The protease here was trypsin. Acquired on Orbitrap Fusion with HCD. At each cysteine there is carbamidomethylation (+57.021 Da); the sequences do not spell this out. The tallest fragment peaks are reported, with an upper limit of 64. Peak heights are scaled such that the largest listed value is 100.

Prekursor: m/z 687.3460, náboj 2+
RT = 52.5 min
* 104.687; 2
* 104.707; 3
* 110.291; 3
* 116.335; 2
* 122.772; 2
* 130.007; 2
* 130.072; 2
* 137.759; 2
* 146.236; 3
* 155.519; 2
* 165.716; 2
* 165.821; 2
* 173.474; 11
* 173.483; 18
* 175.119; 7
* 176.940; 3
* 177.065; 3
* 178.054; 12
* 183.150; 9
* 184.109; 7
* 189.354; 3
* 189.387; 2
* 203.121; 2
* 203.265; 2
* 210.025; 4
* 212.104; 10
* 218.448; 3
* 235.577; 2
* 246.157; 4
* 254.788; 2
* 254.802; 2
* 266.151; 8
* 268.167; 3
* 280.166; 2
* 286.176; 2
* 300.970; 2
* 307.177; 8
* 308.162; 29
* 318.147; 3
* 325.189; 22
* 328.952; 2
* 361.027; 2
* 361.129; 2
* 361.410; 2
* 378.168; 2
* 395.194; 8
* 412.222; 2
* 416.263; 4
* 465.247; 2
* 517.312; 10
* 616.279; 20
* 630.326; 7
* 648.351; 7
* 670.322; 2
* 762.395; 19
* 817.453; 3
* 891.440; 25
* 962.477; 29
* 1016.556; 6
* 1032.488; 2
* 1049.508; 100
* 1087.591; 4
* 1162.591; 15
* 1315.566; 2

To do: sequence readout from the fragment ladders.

The precursor's neutral mass is 1372.677 Da, given m/z 687.3460 and charge 2+.

The y ladder begins at 19.018 (water plus a proton) and is read from the C-terminus:
y1 175.119: +156.101 = R
y2 246.157: +71.038 = A
y4 416.263: +170.106 = possibly A + V, or G + L/I
y5 517.312: +101.049 = T
y6 648.351: +131.039 = M
y7 762.395: +114.044 = N
y8 891.440: +129.045 = E
y9 962.477: +71.037 = A
y10 1049.508: +87.031 = S
y11 1162.591: +113.083 = L/I
Subtracting the last y ion from MH+: 211.09 = possibly N + P

We read the b series from the N-terminus, starting from a proton (1.007):
b2 212.104: +211.097 = possibly N + P
b3 325.189: +113.085 = L/I
b4 412.222: +87.033 = S

Reading, N- to C-terminus: [211.097]LSAENMT[170.106]AR (unresolved stretches are given as masses). L stands for leucine or isoleucine, which have the same mass.

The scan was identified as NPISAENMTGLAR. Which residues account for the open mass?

- NP: calculated 211.096, observed 211.097
- GL: calculated 170.106, observed 170.106
Peptide mass: 1372.677 Da (calculated).

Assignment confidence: near certain, 99%
Annotated peaks: y1 (175.119); a2 (184.109); b2 (212.104); y2 (246.157); b3-H2O (307.177); b3-NH3 (308.162); b3 (325.189); b4-NH3 (395.194); b4 (412.222); y4 (416.263); b5-H2O (465.247); y5 (517.312); y12++ (630.326); y6 (648.351); y7 (762.395); y8 (891.440); y9 (962.477); y10-NH3 (1032.488); y10 (1049.508); y11 (1162.591)